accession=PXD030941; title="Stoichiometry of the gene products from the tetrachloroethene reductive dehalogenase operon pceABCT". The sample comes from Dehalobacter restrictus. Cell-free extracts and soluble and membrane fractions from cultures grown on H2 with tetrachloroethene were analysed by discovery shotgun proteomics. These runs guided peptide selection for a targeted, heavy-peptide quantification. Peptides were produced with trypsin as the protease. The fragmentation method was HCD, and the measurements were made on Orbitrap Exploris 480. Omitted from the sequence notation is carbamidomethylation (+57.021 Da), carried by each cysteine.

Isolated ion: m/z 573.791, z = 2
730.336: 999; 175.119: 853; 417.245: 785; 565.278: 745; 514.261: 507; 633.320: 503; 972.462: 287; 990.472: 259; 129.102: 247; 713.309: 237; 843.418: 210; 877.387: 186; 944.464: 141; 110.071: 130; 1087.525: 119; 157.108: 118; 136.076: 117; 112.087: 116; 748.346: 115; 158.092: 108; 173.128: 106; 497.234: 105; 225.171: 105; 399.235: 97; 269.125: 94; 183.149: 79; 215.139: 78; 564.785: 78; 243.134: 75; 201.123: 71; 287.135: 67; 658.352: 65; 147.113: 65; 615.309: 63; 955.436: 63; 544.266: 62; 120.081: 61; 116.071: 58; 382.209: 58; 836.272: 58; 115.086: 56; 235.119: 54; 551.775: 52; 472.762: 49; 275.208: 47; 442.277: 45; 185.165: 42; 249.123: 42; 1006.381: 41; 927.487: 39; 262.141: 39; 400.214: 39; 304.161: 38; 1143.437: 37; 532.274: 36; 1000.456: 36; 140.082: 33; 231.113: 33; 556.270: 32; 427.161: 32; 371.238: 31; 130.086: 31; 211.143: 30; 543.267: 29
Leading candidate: RIEDTDLER - firm, 99%
Formula: C46H79N15O19; Calculated monoisotopic mass: 1145.5677 Da; Explained intensity: 76%; Cleavage: one end was not made by the enzyme; Residues whose order the peaks leave open: none
Identified fragments:
- 112.087: imm. R-NH3
- 157.108: y1-H2O
- 158.092: y1-NH3
- 175.119: y1
- 215.139: int IE-CO
- 243.134: int IE
- 249.123: b4-NH3(2+)
- 287.135: y2-NH3
- 304.161: y2
- 371.238: a3
- 382.209: b3-NH3
- 399.235: b3
- 400.214: y3-NH3
- 417.245: y3
- 497.234: b4-NH3
- 514.261: b4
- 532.274: y4
- 564.785: parent-H2O(2+)
- 565.278: parent-NH3(2+)
- 615.309: b5
- 633.320: y5
- 713.309: b6-NH3
- 730.336: b6
- 748.346: y6
- 843.418: b7
- 877.387: y7
- 944.464: a8
- 955.436: b8-NH3
- 972.462: b8
- 990.472: y8